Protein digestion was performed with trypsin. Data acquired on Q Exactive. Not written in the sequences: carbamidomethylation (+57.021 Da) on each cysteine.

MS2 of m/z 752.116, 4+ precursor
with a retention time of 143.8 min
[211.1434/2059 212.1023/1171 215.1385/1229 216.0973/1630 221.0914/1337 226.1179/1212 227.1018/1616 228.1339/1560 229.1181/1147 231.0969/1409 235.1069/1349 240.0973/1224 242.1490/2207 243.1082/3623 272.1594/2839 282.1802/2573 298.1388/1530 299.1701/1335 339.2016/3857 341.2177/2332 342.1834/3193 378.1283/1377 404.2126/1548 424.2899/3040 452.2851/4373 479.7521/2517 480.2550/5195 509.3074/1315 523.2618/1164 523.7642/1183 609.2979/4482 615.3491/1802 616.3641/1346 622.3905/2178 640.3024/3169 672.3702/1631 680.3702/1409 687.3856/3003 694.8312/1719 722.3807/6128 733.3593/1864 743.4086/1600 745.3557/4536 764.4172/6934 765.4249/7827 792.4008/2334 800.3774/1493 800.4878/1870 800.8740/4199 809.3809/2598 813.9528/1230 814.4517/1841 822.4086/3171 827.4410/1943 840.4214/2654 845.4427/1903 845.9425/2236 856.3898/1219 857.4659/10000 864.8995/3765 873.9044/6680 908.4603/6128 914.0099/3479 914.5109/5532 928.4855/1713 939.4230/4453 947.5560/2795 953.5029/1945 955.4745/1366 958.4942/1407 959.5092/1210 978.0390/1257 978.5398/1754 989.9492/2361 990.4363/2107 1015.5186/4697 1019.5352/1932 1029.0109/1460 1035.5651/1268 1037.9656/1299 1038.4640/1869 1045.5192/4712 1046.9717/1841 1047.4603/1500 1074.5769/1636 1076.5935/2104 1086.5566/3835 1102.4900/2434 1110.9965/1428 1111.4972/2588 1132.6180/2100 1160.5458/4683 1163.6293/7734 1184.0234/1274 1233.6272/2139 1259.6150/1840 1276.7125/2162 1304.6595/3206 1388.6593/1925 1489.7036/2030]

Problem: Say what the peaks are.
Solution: 480.2550 = y4 | 609.2979 = y5 +E | 722.3807 = y6 +L | 908.4603 = y7 +W | 1045.5192 = y8 +H | 523.2618 = y8^2 | 1160.5458 = y9 +D | 1259.6150 = y10 +V | 1388.6593 = y11 +E | 694.8312 = y11^2 | 1489.7036 = y12 +T | 745.3557 = y12^2 | 809.3809 = y13^2 +Q | 873.9044 = y14^2 +E | 939.4230 = y15^2 +M | 989.9492 = y16^2 +T | 1046.9717 = y17^2 +N | 1110.9965 = y19^2 +GA | 339.2016 = b4 | 452.2851 = b5 +L | 509.3074 = b6 +G | 622.3905 = b7 +L | 800.3774 = y13-18^2 | 800.8740 = y13-17^2 | 864.8995 = y14-18^2 | 1037.9656 = y17-18^2 | 1038.4640 = y17-17^2 | 1102.4900 = y19-17^2 | 1184.0234 = y20-17^2 | 424.2899 = a5 | 242.1490 = internal ALG | 243.1082 = internal GAN | 282.1802 = internal PAL | 615.3491 = internal PALGLY | 523.7642 = y8^2 isotope | 1111.4972 = y19^2 isotope

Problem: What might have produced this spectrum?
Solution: VAPALGLYGANTMEQTEVDHWLEFSAR
Certainty: 0.99
Another precursor seems to contribute: MPISEFALLVAGEK/2 at m/z 752.90, with 342.1834 = b3 | 404.2126 = y4 | 616.3641 = y6 | 800.4878 = y8 | 947.5560 = y9 | 1076.5935 = y10 | 1163.6293 = y11 | 1276.7125 = y12